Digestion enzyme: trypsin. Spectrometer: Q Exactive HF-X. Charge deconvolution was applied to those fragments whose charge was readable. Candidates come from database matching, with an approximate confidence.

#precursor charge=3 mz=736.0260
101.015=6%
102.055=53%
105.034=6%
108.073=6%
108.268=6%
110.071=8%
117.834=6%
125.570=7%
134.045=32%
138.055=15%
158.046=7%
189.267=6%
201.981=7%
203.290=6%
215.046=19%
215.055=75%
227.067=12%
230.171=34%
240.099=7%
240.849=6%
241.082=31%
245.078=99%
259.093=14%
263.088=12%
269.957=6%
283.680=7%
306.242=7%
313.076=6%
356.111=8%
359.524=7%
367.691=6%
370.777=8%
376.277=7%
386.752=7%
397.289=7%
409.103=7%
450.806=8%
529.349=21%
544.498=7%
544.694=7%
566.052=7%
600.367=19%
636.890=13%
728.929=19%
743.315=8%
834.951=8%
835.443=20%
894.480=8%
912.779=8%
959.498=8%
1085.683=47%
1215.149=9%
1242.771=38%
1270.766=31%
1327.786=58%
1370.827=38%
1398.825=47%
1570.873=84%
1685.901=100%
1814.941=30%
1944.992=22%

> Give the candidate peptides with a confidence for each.
NAK(tmt)K(tmt)GQGGAGAGDDEEED
Est. probability: 99%
Could also be: none found

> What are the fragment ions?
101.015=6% none
102.055=53% Imm-E
105.034=6% none
108.073=6% none
108.268=6% none
110.071=8% none
117.834=6% none
125.570=7% none
134.045=32% y1
138.055=15% none
158.046=7% none
189.267=6% none
201.981=7% none
203.290=6% none
215.046=19% none
215.055=75% none
227.067=12% none
230.171=34% cleaved tag
240.099=7% none
240.849=6% none
241.082=31% internal-EE-H2O
245.078=99% y2-H2O
259.093=14% internal-EE
263.088=12% y2
269.957=6% none
283.680=7% none
306.242=7% none
313.076=6% none
356.111=8% none
359.524=7% none
367.691=6% none
370.777=8% none
376.277=7% none
386.752=7% none
397.289=7% none
409.103=7% none
450.806=8% b4^2
529.349=21% none
544.498=7% none
544.694=7% none
566.052=7% none
600.367=19% b8^2
636.890=13% none
728.929=19% none
743.315=8% none
834.951=8% none
835.443=20% none
894.480=8% none
912.779=8% none
959.498=8% none
1085.683=47% b6
1215.149=9% none
1242.771=38% a9
1270.766=31% b9
1327.786=58% b10
1370.827=38% a11
1398.825=47% b11
1570.873=84% b13
1685.901=100% b14
1814.941=30% b15
1944.992=22% none

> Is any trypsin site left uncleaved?
Yes, 2: after K3 and K4.

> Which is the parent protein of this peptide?
Small ribosomal subunit protein uS4 (RPS9, P46781), residues 177 to 194.

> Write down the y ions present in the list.
y1 and y2.